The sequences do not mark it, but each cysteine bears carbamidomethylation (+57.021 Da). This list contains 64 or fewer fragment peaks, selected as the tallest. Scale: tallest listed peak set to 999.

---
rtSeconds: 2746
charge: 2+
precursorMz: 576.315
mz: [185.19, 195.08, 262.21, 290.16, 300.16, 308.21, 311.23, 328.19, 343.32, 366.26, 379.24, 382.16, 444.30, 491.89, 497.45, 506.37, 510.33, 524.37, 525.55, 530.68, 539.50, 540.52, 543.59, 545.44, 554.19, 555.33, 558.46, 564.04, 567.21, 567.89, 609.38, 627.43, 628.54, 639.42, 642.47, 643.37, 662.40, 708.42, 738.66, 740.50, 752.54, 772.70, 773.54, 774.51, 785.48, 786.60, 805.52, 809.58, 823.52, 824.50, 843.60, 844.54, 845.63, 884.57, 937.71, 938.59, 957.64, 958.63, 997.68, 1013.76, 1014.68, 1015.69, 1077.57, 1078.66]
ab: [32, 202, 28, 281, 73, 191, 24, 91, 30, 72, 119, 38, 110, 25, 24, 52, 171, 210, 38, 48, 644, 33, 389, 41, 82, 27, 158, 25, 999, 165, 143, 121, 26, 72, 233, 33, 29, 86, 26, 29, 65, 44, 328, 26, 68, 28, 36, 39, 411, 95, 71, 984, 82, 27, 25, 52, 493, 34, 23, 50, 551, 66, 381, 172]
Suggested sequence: HGIAMVVTGTR(+10.01) - 0.99
Modifications: a heavy SILAC label on R11 | Chemical formula: C42[13C]6H84N12[15N]4O14S | Calculated monoisotopic mass: 1150.6156 Da | Share of listed intensity explained: 60% | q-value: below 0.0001 | Source protein: Bifunctional purine biosynthesis protein PurH (purH, A6QFT1) | Position in protein: 478-488
Explained peaks:
y1: 185.19
b2: 195.08
b3-H2O: 290.16
b3: 308.21
y3: 343.32
b4: 379.24
y4: 444.30
b5: 510.33
y5: 543.59
precursor-H2O²⁺: 567.21
b6: 609.38
y6: 642.47
y6 isotope: 643.37
b7: 708.42
y7: 773.54
y7 isotope: 774.51
b8: 809.58
y8: 844.54
y8 isotope: 845.63
y9: 957.64
y9 isotope: 958.63
y10-NH3: 997.68
y10: 1014.68
y10 isotope: 1015.69

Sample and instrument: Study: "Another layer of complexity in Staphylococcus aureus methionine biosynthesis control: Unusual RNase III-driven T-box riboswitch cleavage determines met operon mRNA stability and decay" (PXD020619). The sample was obtained from Staphylococcus aureus subsp. aureus str. Newman. Protease: trypsin. Fragmentation was carried out by CID. Fragment m/z values are accurate only to about 0.5.